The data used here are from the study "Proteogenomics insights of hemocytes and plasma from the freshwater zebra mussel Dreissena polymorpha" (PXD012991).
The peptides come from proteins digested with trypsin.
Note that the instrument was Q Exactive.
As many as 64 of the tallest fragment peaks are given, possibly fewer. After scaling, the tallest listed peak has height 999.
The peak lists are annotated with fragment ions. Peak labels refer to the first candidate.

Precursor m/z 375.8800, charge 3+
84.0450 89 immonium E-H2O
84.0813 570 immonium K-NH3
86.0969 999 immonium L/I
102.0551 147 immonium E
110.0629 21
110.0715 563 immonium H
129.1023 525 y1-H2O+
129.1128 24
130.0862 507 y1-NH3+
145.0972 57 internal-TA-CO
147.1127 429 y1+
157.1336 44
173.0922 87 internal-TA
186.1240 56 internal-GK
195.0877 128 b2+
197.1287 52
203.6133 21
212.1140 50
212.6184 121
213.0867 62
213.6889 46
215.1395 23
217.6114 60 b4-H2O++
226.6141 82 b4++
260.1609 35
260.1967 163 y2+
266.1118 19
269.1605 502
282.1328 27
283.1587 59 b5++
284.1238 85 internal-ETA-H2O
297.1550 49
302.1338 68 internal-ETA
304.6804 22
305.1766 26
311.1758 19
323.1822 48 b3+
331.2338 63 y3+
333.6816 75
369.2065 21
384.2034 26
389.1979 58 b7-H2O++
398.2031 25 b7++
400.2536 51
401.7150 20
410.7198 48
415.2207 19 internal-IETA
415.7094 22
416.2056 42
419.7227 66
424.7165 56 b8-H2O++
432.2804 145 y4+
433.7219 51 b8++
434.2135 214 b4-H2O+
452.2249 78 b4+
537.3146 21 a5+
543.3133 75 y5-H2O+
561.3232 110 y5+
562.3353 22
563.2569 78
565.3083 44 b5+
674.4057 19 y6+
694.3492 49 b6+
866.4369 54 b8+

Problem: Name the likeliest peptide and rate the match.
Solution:
1. HGKEIETAIK (confidence 0.99)